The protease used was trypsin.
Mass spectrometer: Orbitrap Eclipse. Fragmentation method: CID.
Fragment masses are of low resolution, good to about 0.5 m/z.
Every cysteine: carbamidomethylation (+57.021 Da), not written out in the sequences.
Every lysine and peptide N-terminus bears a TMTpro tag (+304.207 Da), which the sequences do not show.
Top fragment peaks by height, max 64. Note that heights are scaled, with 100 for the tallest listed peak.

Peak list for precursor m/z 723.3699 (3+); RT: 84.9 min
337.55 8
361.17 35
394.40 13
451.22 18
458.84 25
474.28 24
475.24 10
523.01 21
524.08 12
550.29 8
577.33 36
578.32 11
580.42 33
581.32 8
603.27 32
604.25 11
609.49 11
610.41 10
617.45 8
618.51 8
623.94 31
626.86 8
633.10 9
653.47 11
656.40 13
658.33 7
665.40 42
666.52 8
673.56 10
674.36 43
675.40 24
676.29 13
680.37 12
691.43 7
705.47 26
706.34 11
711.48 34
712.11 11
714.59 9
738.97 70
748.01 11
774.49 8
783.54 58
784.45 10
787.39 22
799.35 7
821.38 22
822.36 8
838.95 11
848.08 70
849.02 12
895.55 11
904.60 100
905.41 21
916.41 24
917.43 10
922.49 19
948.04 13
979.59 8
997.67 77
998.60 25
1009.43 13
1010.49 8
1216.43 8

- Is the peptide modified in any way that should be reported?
  No modification to report.

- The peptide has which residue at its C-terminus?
  Residue: arginine (R).

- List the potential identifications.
  GTNPLEQDSTFAELWR (confidence 99%)

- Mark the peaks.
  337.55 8 ?
361.17 35 y2
394.40 13 ?
451.22 18 ?
458.84 25 ?
474.28 24 y3
475.24 10 y3 iso1
523.01 21 ?
524.08 12 ?
550.29 8 ?
577.33 36 b3
578.32 11 b3 iso1
580.42 33 b8^2
581.32 8 ?
603.27 32 y4
604.25 11 y4 iso1
609.49 11 ?
610.41 10 ?
617.45 8 ?
618.51 8 ?
623.94 31 b9^2
626.86 8 y10^2
633.10 9 ?
653.47 11 ?
656.40 13 b4-H2O or y5-H2O
658.33 7 ?
665.40 42 b10-H2O^2
666.52 8 ?
673.56 10 ?
674.36 43 y5 or b4
675.40 24 ?
676.29 13 ?
680.37 12 ?
691.43 7 y11^2
705.47 26 ?
706.34 11 ?
711.48 34 ?
712.11 11 ?
714.59 9 ?
738.97 70 b11-H2O^2 or y12-H2O^2
748.01 11 y12^2 or b11^2
774.49 8 b12-H2O^2
783.54 58 b12^2
784.45 10 ?
787.39 22 b5 or y13-H2O^2
799.35 7 ?
821.38 22 y6
822.36 8 y6 iso1
838.95 11 b13-H2O^2
848.08 70 b13^2
849.02 12 ?
895.55 11 ?
904.60 100 b14^2
905.41 21 ?
916.41 24 b6
917.43 10 b6 iso1
922.49 19 y7
948.04 13 ?
979.59 8 ?
997.67 77 b15^2
998.60 25 ?
1009.43 13 y8
1010.49 8 y8 iso1
1216.43 8 ?

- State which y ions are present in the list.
  y2, y3, y4, y6, y7, y8, y10 and y11.

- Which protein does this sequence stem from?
  Glutamate receptor ionotropic, delta-1 (GRID1, Q9ULK0), residues 695 to 710.